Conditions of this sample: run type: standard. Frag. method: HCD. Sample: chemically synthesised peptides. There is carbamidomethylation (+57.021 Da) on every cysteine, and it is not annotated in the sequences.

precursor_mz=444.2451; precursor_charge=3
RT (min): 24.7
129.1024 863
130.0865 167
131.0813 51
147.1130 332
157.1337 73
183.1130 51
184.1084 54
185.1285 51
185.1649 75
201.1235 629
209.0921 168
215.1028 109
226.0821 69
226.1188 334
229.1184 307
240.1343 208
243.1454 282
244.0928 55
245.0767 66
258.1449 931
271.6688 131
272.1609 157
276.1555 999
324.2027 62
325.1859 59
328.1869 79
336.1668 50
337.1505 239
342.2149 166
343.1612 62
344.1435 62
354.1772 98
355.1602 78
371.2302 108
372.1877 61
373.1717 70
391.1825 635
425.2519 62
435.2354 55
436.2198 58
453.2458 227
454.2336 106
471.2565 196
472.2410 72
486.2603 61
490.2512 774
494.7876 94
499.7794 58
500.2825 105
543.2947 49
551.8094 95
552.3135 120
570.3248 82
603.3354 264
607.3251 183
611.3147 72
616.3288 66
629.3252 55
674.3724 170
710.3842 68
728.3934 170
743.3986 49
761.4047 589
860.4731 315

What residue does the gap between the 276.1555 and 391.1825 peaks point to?
Observed 115.0270, residue mass 115.0269, matched to aspartate (D).

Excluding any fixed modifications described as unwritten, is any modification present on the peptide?
No, none.

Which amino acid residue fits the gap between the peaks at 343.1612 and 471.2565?
It works out to 128.0953, which fits lysine (K) (residue mass 128.0950).

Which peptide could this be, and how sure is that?
VENKVSAIVDEK
Confidence: firm, 99%

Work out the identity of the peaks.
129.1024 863 y1-18
130.0865 167 y1-17
131.0813 51 unknown
147.1130 332 y1
157.1337 73 AI-28 internal
183.1130 51 unknown
184.1084 54 unknown
185.1285 51 AI internal
185.1649 75 unknown
201.1235 629 a2
209.0921 168 unknown
215.1028 109 VD internal
226.0821 69 EN-18 internal
226.1188 334 unknown
229.1184 307 b2
240.1343 208 unknown
243.1454 282 NK internal
244.0928 55 EN internal
245.0767 66 DE internal
258.1449 931 y2-18
271.6688 131 unknown
272.1609 157 SAI internal
276.1555 999 y2
324.2027 62 unknown
325.1859 59 unknown
328.1869 79 IVD internal
336.1668 50 unknown
337.1505 239 unknown
342.2149 166 NKV internal
343.1612 62 b3
344.1435 62 VDE internal
354.1772 98 ENK-18 internal
355.1602 78 unknown
371.2302 108 VSAI internal
372.1877 61 ENK internal
373.1717 70 y3-18
391.1825 635 y3
425.2519 62 unknown
435.2354 55 unknown
436.2198 58 unknown
453.2458 227 b4-18
454.2336 106 b4-17
471.2565 196 b4
472.2410 72 y4-18
486.2603 61 unknown
490.2512 774 y4
494.7876 94 y9^2+
499.7794 58 unknown
500.2825 105 unknown
543.2947 49 y10-17^2+
551.8094 95 y10^2+
552.3135 120 b5-18
570.3248 82 b5
603.3354 264 y5
607.3251 183 y11-18^2+
611.3147 72 unknown
616.3288 66 y11^2+
629.3252 55 unknown
674.3724 170 y6
710.3842 68 b7-18
728.3934 170 b7
743.3986 49 y7-18
761.4047 589 y7
860.4731 315 y8

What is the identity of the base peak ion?
That's y2 at m/z 276.1555, in other words the last 2 residues (EK), charge 1+.

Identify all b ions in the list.
b2, b3, b4, b5 and b7.

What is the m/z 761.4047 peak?
The m/z 761.4047 peak is y7, meaning the last 7 residues (SAIVDEK), charge 1+.

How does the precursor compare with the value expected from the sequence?
Error -0.4 ppm vs. calculated m/z 444.2453.